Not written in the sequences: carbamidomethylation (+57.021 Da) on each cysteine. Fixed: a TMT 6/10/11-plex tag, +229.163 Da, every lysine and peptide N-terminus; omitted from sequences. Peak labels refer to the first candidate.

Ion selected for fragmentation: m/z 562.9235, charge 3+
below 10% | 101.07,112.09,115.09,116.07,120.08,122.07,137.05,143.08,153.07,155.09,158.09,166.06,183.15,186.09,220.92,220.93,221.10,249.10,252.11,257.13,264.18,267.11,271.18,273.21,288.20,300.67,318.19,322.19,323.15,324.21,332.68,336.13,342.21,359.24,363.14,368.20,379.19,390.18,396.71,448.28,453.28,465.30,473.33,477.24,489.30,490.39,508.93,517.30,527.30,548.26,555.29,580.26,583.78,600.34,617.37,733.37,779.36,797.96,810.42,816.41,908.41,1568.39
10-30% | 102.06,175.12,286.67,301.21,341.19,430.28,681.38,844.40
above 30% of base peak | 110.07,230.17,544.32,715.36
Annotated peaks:
m/z 175.12: y1 +R
m/z 288.20: y2 +L
m/z 359.24: y3 +A
m/z 430.28: y4 +A
m/z 544.32: y5 +N
m/z 681.38: y6 +H
m/z 341.19: y6^2
m/z 810.42: y7 +E
m/z 301.21: b1 +A
m/z 448.28: b2 +F
m/z 158.09: y1-17
m/z 271.18: y2-17
m/z 342.21: y3-17
m/z 527.30: y5-17
m/z 332.68: y6-17^2
m/z 396.71: y7-18^2
m/z 517.30: b3-98
m/z 779.36: b5-98
m/z 908.41: b6-98
m/z 580.26: b8-98^2
m/z 273.21: a1
m/z 115.09: AA-28 internal
m/z 143.08: AA internal
m/z 186.09: NA internal
m/z 249.10: EH-18 internal
m/z 252.11: HN internal
m/z 257.13: NAA internal
m/z 267.11: EH internal
m/z 323.15: HNA internal
m/z 102.06: Imm-E
m/z 110.07: Imm-H
m/z 112.09: Imm-R-17
m/z 120.08: Imm-F
m/z 230.17: cleaved tag
Interpretation: AFS[+79.9663]M[+15.9949]DEHNAALR [almost certain, 99%]
Mods: phosphorylation on S3 and oxidation on M4; Chemical formula: C65[13C]4H109N19[15N]O25PS; Monoisotopic mass: 1685.7436 Da; Bonds covered: 9 of 11; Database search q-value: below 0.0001; Protein match: G-protein coupled receptor family C group 5 member B (Gprc5b, Q923Z0); Residues: 335-346; Species: Mus musculus; Precursor neutral mass: 1685.749 Da; Stretches of unproven order: S3-D5

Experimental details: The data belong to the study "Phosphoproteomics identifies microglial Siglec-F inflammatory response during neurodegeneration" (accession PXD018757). Biological source: Mus musculus. Digestion protease: trypsin. How were the ions fragmented? By HCD.